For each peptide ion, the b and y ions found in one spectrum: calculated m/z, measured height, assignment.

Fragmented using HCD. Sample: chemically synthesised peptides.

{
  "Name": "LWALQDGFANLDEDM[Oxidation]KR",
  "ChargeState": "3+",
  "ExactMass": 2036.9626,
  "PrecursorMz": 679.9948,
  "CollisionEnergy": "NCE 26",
  "ions": {"175.1190": [0.012, "y1"], "300.1707": [0.357, "b2"], "303.2139": [0.002, "y2"], "347.6631": [0.005, "y5^2"], "371.2078": [0.176, "b3"], "450.2493": [0.016, "y3"], "461.7186": [0.009, "y7^2"], "484.2918": [0.026, "b4"], "518.7401": [0.014, "y8^2"], "554.2586": [0.015, "y9^2"], "565.2762": [0.012, "y4"], "612.3504": [0.009, "b5"], "627.7928": [0.015, "y10^2"], "656.3035": [0.111, "y11^2"], "694.3188": [0.025, "y5"], "713.8170": [0.131, "y12^2"], "777.8463": [0.212, "y13^2"], "784.3988": [0.005, "b7"], "809.3458": [0.042, "y6"], "834.3883": [0.323, "y14^2"], "869.9069": [1.000, "y15^2"], "922.4299": [0.025, "y7"], "931.4672": [0.014, "b8"], "962.9465": [0.083, "y16^2"], "1036.4728": [0.034, "y8"], "1107.5099": [0.032, "y9"], "1254.5784": [0.009, "y10"], "1311.5997": [0.014, "y11"], "1426.6267": [0.013, "y12"]}
}

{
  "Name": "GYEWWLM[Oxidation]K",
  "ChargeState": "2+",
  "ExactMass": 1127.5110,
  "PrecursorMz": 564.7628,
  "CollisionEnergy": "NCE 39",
  "ions": {"147.1128": [0.289, "y1"], "221.0921": [0.690, "b2"], "294.1482": [1.000, "y2"], "350.1347": [0.075, "b3"], "407.2323": [0.597, "y3"], "536.2140": [0.035, "b4"], "593.3116": [0.289, "y4"], "779.3909": [0.122, "y5"], "908.4335": [0.064, "y6"]}
}

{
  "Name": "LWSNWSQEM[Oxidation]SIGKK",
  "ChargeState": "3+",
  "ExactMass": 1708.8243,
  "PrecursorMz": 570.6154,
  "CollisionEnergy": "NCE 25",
  "ions": {"147.1128": [0.012, "y1"], "300.1707": [0.206, "b2"], "332.2292": [0.009, "y3"], "512.2606": [0.024, "y9^2"], "605.3002": [0.045, "y10^2"], "662.3217": [0.067, "y11^2"], "679.3807": [0.009, "y6"], "687.3250": [0.008, "b5"], "705.8377": [1.000, "y12^2"], "798.8774": [0.307, "y13^2"], "808.4233": [0.025, "y7"], "936.4819": [0.011, "y8"], "1023.5139": [0.022, "y9"]}
}

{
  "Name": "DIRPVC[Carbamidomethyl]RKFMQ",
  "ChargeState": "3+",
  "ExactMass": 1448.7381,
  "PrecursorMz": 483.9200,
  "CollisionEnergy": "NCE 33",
  "ions": {"147.0764": [1.000, "y1"], "193.1133": [0.014, "b3^2"], "229.1183": [0.051, "b2"], "241.6397": [0.006, "b4^2"], "278.1169": [0.117, "y2"], "291.1739": [0.004, "b5^2"], "355.1943": [0.009, "y5^2"], "371.1892": [0.002, "b6^2"], "385.2194": [0.105, "b3"], "425.1853": [0.004, "y3"], "449.2398": [0.115, "b7^2"], "482.2722": [0.011, "b4"], "513.2873": [0.143, "b8^2"], "533.2703": [0.074, "y8^2"], "581.3406": [0.109, "b5"], "586.8215": [0.195, "b9^2"], "611.3208": [0.038, "y9^2"], "652.3417": [0.289, "b10^2"], "667.8629": [0.005, "y10^2"], "709.3814": [0.006, "y5"], "741.3712": [0.006, "b6"], "869.4120": [0.010, "y6"], "897.4724": [0.004, "b7"]}
}

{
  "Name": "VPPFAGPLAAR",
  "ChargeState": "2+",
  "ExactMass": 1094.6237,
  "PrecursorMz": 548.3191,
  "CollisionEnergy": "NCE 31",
  "ions": {"175.1190": [0.021, "y1"], "197.1284": [0.136, "b2"], "246.1561": [0.002, "y2"], "292.6794": [0.002, "y6^2"], "294.1812": [0.007, "b3"], "317.1932": [0.002, "y3"], "401.7321": [0.003, "y8^2"], "441.2496": [0.007, "b4"], "450.2585": [0.159, "y9^2"], "498.7849": [1.000, "y10^2"], "512.2867": [0.016, "b5"], "527.3300": [0.035, "y5"], "569.3082": [0.002, "b6"], "584.3515": [0.090, "y6"], "655.3886": [0.116, "y7"], "802.4570": [0.085, "y8"], "850.4822": [0.006, "b9"], "899.5098": [0.725, "y9"], "996.5625": [0.016, "y10"]}
}

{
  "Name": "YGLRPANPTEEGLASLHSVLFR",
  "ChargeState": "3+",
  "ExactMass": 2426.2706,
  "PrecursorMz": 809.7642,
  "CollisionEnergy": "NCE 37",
  "ions": {"175.1190": [0.566, "y1"], "221.0921": [0.068, "b2"], "322.1874": [0.074, "y2"], "379.7190": [0.238, "y6^2"], "386.7086": [0.132, "b7^2"], "435.2714": [0.119, "y3"], "436.2610": [0.145, "y7^2"], "490.2773": [0.190, "b4"], "534.3398": [0.122, "y4"], "621.3719": [0.606, "y5"], "643.3122": [0.159, "b12^2"], "758.4308": [0.615, "y6"], "772.4100": [1.000, "b7"], "835.4308": [0.085, "b16^2"], "871.5148": [0.205, "y7"], "958.5469": [0.454, "y8"], "970.5105": [0.120, "b9"], "1029.5840": [0.423, "y9"], "1099.5531": [0.166, "b10"], "1199.6896": [0.177, "y11"], "1285.6172": [0.272, "b12"], "1328.7321": [0.129, "y12"]}
}